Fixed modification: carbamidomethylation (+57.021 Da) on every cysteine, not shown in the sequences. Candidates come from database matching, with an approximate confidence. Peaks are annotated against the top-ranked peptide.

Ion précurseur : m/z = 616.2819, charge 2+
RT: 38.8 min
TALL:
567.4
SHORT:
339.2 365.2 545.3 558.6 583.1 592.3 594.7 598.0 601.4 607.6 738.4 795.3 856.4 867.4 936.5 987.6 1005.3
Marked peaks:
365.2,y3 +SMK
795.3,y7
867.4,b7
339.2,b3-H3PO4
856.4,b8-H3PO4
987.6,b9-H3PO4
567.4,prec-H3PO4(2+)
607.6,prec-H2O(2+)
Proposed sequence: RLS(ph)GEMISMK 0.99
Modified residues: phosphorylation on S3
Chemical formula: C47H87N14O18PS2
Calculated mass: 1230.5502 Da
Precursor mass error: -0.8 ppm
Bonds covered: 2 of 9
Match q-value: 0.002
Observed mass: 1230.549 Da
Residues whose order the peaks leave open: R1-S3, G4-I7, S8-K10

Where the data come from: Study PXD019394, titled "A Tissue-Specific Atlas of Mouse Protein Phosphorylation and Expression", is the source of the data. The sample was sourced from Mus musculus. The sample: run type: fraction series; material: testis; extract: phosphopeptides, SCX-IMAC enrichment; fraction: 9. The proteins had been digested by trypsin. The fragmentation method was CID, and the measurements were made on LTQ Orbitrap. MS2 resolution: low (0.5 m/z tolerance).